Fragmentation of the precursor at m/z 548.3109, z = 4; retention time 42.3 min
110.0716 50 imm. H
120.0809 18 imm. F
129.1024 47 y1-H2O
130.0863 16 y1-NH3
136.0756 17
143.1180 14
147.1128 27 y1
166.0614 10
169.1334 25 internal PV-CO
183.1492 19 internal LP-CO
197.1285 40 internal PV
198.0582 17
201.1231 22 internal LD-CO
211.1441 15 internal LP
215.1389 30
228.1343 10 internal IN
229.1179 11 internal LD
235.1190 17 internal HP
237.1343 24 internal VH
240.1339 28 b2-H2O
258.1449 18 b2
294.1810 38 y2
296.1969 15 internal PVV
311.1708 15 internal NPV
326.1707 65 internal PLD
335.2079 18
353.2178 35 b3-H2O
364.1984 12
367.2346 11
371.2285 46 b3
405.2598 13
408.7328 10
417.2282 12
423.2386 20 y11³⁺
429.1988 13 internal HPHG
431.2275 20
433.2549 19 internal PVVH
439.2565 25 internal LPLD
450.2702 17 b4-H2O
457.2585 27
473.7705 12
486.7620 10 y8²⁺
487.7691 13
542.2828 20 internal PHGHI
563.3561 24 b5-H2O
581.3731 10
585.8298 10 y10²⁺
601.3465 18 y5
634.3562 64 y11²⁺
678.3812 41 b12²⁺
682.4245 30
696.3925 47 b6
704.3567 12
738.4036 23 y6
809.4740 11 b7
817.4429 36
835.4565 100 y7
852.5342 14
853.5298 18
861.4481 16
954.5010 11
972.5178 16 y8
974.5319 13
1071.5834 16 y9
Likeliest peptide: EKLPLDINPVVHPHGHIFK
Est. probability: 99%
Not ruled out: none
Modified residues: none
Elemental formula: C103H160N28O25
Precursor error: +1.6 ppm
Share of listed intensity explained: 73%
Backbone bonds with an ion: 13 of 18
Protein: Tubulin--tyrosine ligase-like protein 12 (TTLL12, Q14166)
Protein positions: 288-306
Taxon: Homo sapiens
Measured neutral mass: 2189.214 Da

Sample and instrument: The sample was sourced from Homo sapiens. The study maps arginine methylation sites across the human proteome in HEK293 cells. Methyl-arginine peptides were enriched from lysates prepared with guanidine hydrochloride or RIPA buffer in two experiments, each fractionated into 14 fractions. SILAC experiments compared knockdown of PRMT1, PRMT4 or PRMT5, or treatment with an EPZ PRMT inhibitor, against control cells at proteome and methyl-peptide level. Conditions of this sample: strain: HEK293; material: cells; extract: total proteome; method: SILAC labelling; fraction: 12. Protease: trypsin. Fragmented by HCD.